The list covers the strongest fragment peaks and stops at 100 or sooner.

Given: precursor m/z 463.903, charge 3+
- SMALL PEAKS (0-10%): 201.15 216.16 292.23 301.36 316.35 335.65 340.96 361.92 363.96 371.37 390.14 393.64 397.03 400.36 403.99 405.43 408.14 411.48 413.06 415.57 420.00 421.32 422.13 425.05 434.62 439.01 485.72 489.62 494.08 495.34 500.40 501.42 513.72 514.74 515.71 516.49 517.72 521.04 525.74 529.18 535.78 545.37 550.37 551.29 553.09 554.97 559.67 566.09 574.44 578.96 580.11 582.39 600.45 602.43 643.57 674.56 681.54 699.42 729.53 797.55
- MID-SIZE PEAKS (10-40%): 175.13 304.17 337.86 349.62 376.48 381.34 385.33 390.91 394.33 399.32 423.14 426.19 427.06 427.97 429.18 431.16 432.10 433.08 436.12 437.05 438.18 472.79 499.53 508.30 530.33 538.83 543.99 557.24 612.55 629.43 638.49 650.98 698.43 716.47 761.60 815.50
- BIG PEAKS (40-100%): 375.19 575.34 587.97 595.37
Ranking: {"NTDKAVSVEAAER": 0.99}
Modified residues: none | Formula: C56H96N18O23 | Bond coverage: 9 of 12 | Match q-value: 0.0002
Marked peaks:
* 175.13 = y1
* 304.17 = y2
* 375.19 = y3
* 575.34 = y5
* 337.86 = y6++
* 381.34 = y7++
* 587.97 = y11++
* 638.49 = y12++
* 216.16 = b2
* 716.47 = b7
* 815.50 = b8
* 472.79 = b9++
* 508.30 = b10++
* 543.99 = b11++
* 698.43 = b7-H2O
* 530.33 = b5 or y10++
* 629.43 = b6 or y12-H2O++

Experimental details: The study covers Mus musculus and Rattus norvegicus. Sample details: material: brain membrane fraction; treatment: affinity purification with anti-RTN4R; method: Orbitrap Elite, CID top10. enzyme=trypsin. The fragment scans are low resolution (about ±0.5 m/z).